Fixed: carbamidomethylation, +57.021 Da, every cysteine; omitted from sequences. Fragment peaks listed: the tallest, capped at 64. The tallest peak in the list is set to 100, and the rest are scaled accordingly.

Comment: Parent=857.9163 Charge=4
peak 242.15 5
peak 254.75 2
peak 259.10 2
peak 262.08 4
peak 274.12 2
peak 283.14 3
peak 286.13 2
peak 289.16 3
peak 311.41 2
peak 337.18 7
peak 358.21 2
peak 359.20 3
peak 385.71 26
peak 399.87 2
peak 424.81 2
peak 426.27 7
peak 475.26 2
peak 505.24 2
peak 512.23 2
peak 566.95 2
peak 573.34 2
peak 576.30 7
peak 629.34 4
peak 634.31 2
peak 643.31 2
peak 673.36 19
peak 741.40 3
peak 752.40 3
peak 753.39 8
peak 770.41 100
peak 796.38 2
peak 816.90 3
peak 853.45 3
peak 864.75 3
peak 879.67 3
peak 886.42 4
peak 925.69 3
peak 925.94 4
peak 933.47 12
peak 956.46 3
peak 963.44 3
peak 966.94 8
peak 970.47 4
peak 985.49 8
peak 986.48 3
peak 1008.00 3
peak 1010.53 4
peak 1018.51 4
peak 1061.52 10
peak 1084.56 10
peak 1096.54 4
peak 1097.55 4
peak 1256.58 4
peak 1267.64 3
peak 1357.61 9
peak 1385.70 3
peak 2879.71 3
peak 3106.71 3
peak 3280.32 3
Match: KSPIFGPEEVNSVEGNSVSITCYYPPTSVNR with an M+1 precursor (prob. 0.85)
Species: Homo sapiens
Ions assigned:
259.10	GNS internal
262.08	TC internal
289.16	y2
337.18	y6^2+
358.21	PIF internal
385.71	y7^2+
426.27	b4
475.26	y4
573.34	b5
576.30	y5
634.31	b12-18^2+
643.31	b12^2+
673.36	y6
752.40	y7-18
753.39	y7-17
770.41	y7
886.42	b17^2+
933.47	y8
970.47	b19-18^2+
985.49	b9
1084.56	b10
1096.54	y9
1097.55	y9 iso1
1256.58	y10
1267.64	b12-18
1357.61	y11

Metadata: The biological source of the sample is Homo sapiens. Sample conditions: material: urine; method: MStern blot, Q Exactive, 75 min gradient, DDA. Fragment ions were generated by HCD.